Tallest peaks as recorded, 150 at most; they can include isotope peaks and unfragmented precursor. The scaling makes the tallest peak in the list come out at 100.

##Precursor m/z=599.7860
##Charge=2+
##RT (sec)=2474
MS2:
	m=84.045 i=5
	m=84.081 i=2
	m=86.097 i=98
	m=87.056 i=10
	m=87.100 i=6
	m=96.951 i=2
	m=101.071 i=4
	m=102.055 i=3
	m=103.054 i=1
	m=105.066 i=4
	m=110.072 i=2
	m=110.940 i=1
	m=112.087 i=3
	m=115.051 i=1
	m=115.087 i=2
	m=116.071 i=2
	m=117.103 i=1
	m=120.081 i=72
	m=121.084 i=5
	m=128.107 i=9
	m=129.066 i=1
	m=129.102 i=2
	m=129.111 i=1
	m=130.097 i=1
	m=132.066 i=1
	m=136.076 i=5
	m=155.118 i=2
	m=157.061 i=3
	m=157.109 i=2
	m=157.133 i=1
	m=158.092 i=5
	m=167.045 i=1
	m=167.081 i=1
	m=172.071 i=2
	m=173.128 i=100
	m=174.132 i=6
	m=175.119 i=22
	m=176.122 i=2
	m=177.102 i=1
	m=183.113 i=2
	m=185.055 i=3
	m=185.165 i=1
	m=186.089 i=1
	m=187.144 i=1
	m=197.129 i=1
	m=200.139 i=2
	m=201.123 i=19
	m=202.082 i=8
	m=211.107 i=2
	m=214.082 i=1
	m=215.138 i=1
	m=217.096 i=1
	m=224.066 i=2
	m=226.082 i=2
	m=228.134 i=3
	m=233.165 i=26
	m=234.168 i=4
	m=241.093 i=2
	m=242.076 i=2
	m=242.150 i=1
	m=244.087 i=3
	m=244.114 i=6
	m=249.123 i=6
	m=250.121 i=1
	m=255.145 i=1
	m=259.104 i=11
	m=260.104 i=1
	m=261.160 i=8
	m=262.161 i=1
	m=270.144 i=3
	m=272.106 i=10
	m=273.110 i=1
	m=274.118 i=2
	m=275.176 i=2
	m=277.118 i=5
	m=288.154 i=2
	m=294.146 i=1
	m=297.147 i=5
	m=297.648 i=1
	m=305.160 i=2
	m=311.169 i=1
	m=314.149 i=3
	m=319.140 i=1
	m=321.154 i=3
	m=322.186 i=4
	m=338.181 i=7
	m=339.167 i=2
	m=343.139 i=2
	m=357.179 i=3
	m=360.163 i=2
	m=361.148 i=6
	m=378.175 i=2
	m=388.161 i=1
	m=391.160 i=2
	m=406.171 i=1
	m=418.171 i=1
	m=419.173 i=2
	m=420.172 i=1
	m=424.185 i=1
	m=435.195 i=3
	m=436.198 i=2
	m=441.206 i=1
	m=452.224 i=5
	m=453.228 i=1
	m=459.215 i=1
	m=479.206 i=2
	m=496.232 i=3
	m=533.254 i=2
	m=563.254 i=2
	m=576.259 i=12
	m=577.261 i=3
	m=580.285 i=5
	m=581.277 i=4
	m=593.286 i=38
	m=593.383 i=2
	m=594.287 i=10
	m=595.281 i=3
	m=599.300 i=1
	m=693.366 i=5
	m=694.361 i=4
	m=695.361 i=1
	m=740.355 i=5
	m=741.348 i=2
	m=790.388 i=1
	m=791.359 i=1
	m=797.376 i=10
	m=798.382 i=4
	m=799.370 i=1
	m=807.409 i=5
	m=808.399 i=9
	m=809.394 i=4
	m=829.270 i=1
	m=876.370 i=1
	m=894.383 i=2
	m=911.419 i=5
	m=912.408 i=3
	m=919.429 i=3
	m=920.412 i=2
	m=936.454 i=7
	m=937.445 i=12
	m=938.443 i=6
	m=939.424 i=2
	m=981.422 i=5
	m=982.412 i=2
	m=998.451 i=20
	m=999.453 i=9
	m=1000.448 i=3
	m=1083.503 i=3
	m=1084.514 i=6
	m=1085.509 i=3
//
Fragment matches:
mz,ion
86.097,imm. L/I
87.056,imm. N
87.100,imm. L/I 13C
112.087,imm. R-17
120.081,imm. F
121.084,imm. F 13C
157.109,y1-18
158.092,y1-17
172.071,internal-NG
173.128,a2
174.132,a2 13C
175.119,y1
176.122,y1 13C
183.113,b2-18
201.123,b2
202.082,internal-SN
241.093,internal-SNG-18
244.114,internal-PC[+71.0371]-28
259.104,internal-SNG
260.104,internal-SNG 13C
270.144,b3-18
272.106,internal-PC[+71.0371]
273.110,internal-PC[+71.0371] 13C
288.154,b3
305.160,y2-17
319.140,internal-NGF
322.186,y2
406.171,internal-SNGF
419.173,internal-FPC[+71.0371]
420.172,internal-FPC[+71.0371] 13C
441.206,b5-18
459.215,b5
479.206,y3-17
496.232,y3
576.259,y4-17
577.261,y4-17 13C
593.286,y4
594.287,y4 13C
740.355,y5
797.376,y6
798.382,y6 13C
911.419,y7
981.422,y8-17
998.451,y8
999.453,y8 13C
1000.448,y8 13C2
Candidates: {"SISNGFPC[+71.0371]FR": "90%"}
PTMs: propionamide on C8
Chemical formula: C53H79N15O15S
Calculated mass: 1197.5601 Da
Mass error: -2.2 ppm
Intensity explained: 64%
Cleavages seen: 8 of 9
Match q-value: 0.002
Observed mass: 1197.557 Da

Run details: Digestion: trypsin. Ions fragmented via HCD.